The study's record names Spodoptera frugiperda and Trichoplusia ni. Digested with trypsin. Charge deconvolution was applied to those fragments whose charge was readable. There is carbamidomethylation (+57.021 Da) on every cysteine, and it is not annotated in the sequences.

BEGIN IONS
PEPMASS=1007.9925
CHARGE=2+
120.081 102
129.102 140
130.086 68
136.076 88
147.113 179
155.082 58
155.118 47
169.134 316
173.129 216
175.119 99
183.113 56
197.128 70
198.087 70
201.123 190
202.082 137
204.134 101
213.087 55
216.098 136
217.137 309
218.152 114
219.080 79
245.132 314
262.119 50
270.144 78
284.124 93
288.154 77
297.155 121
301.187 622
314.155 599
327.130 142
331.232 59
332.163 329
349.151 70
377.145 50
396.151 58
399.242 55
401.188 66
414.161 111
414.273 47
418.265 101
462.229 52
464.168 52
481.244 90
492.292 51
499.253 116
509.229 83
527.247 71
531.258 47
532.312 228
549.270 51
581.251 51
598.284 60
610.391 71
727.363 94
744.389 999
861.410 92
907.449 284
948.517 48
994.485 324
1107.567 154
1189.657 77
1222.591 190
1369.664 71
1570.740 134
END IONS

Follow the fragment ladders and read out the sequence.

At charge 2+, a precursor m/z of 1007.9925 gives a neutral mass of 2013.970 Da.

Start at 19.018 (water plus a proton) and follow the y series from the C-terminus:
y1 147.113: +128.095 = K
y2 218.152: +71.039 = A
y3 331.232: +113.080 = L/I
y4 418.265: +87.033 = S
y5 532.312: +114.047 = N
y7 744.389: +212.077 = a gap that could be D + P
y8 907.449: +163.060 = Y
y9 994.485: +87.036 = S
y10 1107.567: +113.082 = L/I
y11 1222.591: +115.024 = D
y12 1369.664: +147.073 = F
y14 1570.740: +201.076 = a gap that could be N + S
MH+ - last y ion: 444.24 = residues not identified by this step

The b ladder begins at 1.007 (a proton) and is read from the N-terminus:
b2 245.132: +244.125 = a gap that could be F + P, or L/I + M
b3 332.163: +87.031 = S

Joining the ladders at b 332.163 and y 1570.740: 113.08 = L/I

That gives [gap 244.125]SL[gap 201.076]FDLSY[gap 212.077]NSLAK; these steps do not settle the rest. I and L are not distinguished.

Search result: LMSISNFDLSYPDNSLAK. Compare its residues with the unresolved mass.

The gap of 244.125 is LM, calculated 244.125.
The gap of 201.076 is SN, calculated 201.075.
The gap of 212.077 is PD, calculated 212.080.
The whole peptide comes to 2013.972 Da, against 2013.970 measured.

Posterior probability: 0.99
Peaks accounted for: 147.113 y1, 218.152 y2, 331.232 y3, 418.265 y4, 532.312 y5, 744.389 y7, 907.449 y8, 994.485 y9, 1107.567 y10, 1222.591 y11, 1369.664 y12, 1570.740 y14, 245.132 b2, 332.163 b3, 129.102 y1-H2O, 130.086 y1-NH3, 201.123 y2-NH3, 727.363 y7-NH3, 314.155 b3-H2O, 217.137 a2, 202.082 int SN, 213.087 int PD, 219.080 int MS, 262.119 int NF, 270.144 int SIS-H2O, 288.154 int SIS, 327.130 int PDN, 349.151 int SNF, 377.145 int NFD, 414.161 int PDNS, 527.247 int PDNSL, 598.284 int PDNSLA, 120.081 immonium F, 136.076 immonium Y